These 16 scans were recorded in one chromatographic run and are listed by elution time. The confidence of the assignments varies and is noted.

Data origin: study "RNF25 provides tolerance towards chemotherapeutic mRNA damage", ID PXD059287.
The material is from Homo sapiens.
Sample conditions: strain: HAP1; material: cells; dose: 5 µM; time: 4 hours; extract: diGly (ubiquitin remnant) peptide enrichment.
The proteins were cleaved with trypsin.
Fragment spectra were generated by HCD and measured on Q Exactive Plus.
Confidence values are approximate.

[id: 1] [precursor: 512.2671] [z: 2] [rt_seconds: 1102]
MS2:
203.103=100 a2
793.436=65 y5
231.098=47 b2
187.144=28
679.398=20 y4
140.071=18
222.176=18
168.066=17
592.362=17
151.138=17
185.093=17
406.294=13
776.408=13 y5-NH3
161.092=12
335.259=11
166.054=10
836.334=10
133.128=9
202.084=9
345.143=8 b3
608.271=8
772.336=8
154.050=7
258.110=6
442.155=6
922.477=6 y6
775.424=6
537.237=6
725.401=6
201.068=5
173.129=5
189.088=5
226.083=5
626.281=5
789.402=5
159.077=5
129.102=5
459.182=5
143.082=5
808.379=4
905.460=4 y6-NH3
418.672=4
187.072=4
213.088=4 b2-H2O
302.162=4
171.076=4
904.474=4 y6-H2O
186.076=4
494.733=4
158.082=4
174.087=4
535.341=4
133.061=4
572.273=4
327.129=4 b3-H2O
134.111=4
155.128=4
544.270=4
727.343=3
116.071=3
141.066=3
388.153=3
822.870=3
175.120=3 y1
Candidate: TENVK[GG]YR
Certainty: 50%
Lower-ranked matches: none

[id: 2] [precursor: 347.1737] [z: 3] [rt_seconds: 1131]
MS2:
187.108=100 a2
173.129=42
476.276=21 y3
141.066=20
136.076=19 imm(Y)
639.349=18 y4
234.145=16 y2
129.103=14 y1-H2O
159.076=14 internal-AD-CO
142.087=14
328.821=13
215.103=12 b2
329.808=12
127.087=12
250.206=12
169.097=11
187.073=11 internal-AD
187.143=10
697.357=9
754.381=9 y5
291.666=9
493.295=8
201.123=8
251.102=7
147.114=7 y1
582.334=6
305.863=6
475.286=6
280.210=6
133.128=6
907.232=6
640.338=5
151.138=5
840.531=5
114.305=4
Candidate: DVADYK[GG]SK
Certainty: 95%
Lower-ranked matches: none
Protein: High mobility group protein B3 (HMGB3, O15347); Protein's organism: Homo sapiens

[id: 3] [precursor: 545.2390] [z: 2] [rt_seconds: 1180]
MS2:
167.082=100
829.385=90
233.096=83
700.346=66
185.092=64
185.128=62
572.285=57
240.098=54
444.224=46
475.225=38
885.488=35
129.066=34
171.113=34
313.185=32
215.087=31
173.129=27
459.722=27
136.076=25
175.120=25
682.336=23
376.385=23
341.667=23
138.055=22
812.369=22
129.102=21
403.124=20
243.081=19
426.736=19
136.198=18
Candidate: no confident match

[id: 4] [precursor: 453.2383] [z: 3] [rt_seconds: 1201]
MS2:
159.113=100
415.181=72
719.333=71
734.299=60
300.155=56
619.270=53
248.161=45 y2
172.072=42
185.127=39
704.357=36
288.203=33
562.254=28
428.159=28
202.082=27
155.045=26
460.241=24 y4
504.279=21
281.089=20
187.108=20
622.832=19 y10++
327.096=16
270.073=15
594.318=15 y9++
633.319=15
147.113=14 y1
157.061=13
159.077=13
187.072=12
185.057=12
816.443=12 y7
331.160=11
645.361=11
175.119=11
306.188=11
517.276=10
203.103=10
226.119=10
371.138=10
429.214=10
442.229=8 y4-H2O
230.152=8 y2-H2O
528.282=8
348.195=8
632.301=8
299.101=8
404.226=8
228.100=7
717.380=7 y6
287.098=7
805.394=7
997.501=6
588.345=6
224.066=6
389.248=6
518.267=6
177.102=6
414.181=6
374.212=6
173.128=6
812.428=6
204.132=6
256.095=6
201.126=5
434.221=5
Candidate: [Acetyl]-AGEK[GG]VEKPDTK
Certainty: 90%
Lower-ranked matches: none
Protein: Large ribosomal subunit protein eL6 (RPL6, Q02878); Protein's organism: Homo sapiens

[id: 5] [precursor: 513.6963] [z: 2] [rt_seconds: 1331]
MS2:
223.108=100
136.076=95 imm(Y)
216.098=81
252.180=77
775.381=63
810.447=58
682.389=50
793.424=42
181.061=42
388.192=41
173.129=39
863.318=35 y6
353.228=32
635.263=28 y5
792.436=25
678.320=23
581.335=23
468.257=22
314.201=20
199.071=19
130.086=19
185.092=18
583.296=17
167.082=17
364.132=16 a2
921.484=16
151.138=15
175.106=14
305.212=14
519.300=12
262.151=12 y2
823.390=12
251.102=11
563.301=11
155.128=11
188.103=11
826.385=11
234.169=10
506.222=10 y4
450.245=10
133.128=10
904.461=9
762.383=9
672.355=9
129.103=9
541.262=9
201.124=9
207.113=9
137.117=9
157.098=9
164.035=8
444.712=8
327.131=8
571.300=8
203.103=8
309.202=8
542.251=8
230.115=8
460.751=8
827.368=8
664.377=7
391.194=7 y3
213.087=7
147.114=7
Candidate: YC[+125.0477]EDESR
Certainty: 85%
Lower-ranked matches: none
Protein: Symplekin (SYMPK, Q92797); Protein's organism: Homo sapiens

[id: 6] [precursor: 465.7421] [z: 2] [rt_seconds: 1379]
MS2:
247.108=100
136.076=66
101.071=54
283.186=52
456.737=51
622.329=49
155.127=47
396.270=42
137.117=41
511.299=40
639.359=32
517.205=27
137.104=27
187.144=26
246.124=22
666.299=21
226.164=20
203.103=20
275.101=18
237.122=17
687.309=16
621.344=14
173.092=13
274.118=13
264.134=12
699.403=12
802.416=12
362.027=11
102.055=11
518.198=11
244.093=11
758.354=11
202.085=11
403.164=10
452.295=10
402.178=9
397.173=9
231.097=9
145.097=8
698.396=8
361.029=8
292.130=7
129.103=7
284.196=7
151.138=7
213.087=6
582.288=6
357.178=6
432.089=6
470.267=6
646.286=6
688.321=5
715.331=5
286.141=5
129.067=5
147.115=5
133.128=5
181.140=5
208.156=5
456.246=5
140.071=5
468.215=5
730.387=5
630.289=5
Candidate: unassigned

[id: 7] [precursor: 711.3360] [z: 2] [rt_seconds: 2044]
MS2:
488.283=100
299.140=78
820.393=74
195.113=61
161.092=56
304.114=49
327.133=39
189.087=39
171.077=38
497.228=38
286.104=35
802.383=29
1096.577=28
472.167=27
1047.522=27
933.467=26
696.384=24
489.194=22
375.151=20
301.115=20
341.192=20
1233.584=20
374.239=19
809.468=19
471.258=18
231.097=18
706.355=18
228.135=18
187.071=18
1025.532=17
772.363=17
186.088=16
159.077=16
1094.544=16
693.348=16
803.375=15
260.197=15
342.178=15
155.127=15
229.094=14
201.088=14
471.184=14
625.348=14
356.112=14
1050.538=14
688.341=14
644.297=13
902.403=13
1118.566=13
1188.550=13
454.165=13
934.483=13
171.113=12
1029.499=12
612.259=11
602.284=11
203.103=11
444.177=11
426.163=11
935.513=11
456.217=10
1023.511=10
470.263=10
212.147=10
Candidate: not identified

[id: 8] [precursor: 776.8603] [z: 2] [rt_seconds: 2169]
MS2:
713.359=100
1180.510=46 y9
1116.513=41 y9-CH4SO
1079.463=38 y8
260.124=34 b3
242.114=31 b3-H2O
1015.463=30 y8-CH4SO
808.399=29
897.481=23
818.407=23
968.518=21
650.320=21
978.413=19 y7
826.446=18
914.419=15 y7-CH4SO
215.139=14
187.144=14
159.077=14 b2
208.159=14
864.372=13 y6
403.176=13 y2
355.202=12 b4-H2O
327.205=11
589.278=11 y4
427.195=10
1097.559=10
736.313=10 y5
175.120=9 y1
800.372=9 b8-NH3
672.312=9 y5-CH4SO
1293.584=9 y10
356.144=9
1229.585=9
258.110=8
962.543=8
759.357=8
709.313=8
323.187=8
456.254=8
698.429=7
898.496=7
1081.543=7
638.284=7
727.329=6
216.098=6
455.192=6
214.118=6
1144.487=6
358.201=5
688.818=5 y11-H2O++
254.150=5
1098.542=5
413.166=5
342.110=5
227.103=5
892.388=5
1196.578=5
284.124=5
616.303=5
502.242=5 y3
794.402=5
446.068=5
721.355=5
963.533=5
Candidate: TGTLTTNQM[+15.9949]SVC[+125.0477]R
Certainty: 90%
Lower-ranked matches: none

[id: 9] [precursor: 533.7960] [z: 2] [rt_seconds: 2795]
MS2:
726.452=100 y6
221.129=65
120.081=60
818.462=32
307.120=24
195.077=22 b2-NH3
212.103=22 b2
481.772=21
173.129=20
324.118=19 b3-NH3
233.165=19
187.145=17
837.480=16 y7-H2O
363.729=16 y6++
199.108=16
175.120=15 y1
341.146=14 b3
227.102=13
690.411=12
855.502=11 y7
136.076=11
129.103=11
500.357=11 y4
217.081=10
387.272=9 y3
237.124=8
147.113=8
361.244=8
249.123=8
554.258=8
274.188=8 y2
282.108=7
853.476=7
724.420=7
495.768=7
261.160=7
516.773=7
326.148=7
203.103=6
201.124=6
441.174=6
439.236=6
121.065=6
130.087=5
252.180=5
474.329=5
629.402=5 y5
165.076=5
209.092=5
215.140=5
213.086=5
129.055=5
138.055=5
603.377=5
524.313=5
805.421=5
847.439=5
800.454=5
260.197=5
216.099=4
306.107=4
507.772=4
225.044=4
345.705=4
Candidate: NPEPELLVR
Certainty: 95%
Lower-ranked matches: none
Protein: Neutral alpha-glucosidase AB (GANAB, Q14697); Protein's organism: Homo sapiens

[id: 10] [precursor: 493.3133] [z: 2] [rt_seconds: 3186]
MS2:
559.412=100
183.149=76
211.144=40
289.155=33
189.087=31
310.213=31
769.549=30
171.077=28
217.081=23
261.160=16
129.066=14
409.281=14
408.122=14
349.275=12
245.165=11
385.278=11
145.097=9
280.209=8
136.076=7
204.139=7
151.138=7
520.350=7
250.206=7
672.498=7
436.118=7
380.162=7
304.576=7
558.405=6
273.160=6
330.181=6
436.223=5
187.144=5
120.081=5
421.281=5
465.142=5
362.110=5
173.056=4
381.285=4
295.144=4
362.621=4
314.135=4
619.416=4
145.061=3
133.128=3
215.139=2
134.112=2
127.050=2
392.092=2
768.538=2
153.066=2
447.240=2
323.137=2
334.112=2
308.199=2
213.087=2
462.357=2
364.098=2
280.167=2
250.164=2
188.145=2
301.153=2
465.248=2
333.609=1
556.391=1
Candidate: no peptide assigned

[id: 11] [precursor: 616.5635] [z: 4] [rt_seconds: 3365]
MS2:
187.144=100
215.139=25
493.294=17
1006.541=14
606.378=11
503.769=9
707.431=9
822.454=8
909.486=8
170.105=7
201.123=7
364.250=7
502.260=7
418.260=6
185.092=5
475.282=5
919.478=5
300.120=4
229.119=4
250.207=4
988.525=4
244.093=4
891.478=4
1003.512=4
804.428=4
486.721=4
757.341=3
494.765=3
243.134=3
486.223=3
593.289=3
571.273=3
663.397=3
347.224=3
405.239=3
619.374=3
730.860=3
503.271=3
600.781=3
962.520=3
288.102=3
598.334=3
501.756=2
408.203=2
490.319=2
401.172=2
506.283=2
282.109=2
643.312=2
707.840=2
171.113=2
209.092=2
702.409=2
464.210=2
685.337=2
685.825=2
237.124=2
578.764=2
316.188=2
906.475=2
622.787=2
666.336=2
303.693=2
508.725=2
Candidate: unidentified

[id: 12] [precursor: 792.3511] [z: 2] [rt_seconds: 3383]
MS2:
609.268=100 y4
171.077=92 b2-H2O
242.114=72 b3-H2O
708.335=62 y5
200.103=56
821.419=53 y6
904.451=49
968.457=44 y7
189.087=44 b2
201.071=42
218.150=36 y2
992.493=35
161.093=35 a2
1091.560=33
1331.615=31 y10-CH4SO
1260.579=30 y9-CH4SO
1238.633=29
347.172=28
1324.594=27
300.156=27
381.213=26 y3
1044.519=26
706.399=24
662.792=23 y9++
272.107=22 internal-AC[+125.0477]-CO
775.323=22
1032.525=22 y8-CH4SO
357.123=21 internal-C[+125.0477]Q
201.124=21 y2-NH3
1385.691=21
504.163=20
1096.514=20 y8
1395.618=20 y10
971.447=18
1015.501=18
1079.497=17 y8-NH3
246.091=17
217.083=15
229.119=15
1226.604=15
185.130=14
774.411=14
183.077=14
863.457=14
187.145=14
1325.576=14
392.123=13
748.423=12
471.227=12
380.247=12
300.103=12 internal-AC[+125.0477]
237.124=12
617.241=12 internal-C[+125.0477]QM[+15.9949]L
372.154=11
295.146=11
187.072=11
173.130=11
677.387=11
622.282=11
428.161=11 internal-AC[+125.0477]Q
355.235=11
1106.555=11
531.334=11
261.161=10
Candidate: STAC[+125.0477]QM[+15.9949]LVC[+125.0477]YAK
Certainty: 90%
Lower-ranked matches: none
Protein: Importin-5 (IPO5, O00410); Protein's organism: Homo sapiens

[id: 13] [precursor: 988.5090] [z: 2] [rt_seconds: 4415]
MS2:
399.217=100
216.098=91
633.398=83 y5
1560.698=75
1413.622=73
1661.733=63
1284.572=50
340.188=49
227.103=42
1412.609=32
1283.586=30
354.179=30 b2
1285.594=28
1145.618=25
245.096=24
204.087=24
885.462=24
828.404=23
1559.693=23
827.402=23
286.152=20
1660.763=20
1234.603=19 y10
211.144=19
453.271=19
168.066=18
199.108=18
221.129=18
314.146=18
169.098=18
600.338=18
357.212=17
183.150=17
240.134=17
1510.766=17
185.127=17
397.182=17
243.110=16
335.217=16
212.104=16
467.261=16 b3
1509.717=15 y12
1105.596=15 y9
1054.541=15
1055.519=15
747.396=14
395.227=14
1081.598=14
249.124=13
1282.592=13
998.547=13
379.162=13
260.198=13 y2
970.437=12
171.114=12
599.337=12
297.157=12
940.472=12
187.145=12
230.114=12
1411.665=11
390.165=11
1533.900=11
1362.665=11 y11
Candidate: [Gln->pyro-Glu]-QK[GG]LFQEDDEIPLYLK
Certainty: 65%
Lower-ranked matches: none

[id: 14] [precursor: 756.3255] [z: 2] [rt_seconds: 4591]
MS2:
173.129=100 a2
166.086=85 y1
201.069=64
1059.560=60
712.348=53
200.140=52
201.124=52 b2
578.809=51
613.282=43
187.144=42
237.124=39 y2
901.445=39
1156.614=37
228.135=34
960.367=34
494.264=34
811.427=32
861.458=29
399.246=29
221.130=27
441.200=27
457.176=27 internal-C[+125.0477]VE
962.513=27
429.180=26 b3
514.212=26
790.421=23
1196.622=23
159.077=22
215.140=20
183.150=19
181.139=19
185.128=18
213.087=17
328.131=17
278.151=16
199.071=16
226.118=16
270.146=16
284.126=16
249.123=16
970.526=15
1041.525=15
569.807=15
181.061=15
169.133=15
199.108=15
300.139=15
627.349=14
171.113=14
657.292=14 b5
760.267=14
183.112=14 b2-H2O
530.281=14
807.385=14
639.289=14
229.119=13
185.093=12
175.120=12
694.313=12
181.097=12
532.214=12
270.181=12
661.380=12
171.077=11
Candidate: TVC[+125.0477]VEMGDVESAF
Certainty: 90%
Lower-ranked matches: none
Protein: 4-trimethylaminobutyraldehyde dehydrogenase (ALDH9A1, P49189); Protein's organism: Homo sapiens

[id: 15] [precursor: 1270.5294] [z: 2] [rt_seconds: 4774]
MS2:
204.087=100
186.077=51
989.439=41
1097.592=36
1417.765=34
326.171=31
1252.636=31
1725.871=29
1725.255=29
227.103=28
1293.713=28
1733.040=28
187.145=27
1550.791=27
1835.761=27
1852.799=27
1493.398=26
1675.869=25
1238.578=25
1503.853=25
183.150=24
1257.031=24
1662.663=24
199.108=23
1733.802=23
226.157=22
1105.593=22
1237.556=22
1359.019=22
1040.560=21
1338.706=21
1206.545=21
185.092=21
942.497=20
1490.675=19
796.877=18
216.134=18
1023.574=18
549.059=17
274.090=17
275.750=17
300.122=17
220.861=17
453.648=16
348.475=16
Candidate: none found

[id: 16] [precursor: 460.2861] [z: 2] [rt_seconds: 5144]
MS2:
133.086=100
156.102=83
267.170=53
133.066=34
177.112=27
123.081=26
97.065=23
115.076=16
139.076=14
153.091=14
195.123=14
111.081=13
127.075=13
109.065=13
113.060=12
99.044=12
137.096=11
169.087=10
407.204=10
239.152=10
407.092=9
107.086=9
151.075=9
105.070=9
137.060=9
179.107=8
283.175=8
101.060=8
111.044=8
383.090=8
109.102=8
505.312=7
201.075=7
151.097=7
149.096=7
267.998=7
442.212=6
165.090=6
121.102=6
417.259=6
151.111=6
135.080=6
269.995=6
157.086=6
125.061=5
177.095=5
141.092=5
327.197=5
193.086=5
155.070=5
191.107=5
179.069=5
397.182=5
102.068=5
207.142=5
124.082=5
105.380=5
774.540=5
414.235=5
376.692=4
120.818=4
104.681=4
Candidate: unknown